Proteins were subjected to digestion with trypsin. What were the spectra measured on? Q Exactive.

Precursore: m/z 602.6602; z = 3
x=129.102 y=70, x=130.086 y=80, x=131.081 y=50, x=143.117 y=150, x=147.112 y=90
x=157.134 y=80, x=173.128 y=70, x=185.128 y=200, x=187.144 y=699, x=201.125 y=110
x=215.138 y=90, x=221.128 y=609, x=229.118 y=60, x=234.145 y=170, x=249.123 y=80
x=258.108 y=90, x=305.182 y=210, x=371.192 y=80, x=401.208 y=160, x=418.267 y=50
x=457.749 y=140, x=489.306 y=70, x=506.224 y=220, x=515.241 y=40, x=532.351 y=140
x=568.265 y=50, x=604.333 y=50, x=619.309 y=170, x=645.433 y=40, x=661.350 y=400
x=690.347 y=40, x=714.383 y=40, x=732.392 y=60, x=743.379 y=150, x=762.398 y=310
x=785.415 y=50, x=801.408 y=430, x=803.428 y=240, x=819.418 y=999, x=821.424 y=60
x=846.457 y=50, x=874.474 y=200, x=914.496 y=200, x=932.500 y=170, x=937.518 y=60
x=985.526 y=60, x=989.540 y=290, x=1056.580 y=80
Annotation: [(147.112, "y1 +K"), (234.145, "y2 +S"), (305.182, "y3 +A"), (418.267, "y4 +L"), (489.306, "y5 +A"), (604.333, "y6 +D"), (661.350, "y7 +G"), (762.398, "y8 +T"), (819.418, "y9 +G"), (932.500, "y10 +L"), (249.123, "b2 +TF"), (506.224, "b4 +QE"), (619.309, "b5 +I"), (732.392, "b6 +L"), (803.428, "b7 +A"), (874.474, "b8 +A"), (129.102, "y1-H2O"), (130.086, "y1-NH3"), (201.125, "y4-NH3^2+"), (801.408, "y9-H2O"), (401.208, "y9-H2O^2+"), (914.496, "y10-H2O"), (457.749, "y10-H2O^2+"), (985.526, "y11-H2O"), (714.383, "b6-H2O"), (785.415, "b7-H2O"), (221.128, "a2"), (157.134, "int. LA-CO"), (185.128, "int. LA"), (258.108, "int. QE"), (371.192, "int. QEI")]
Candidate: TFQEILAALGTGDALASK (0.99)
Modified residues: none | Chemical formula: C80H132N20O27 | Calculated mass: 1804.9571 Da | Mass error: +0.9 ppm | Explained intensity: 74% | Cleavages seen: 15 of 17 | Residues the ladder does not order: T1-F2, Q3-E4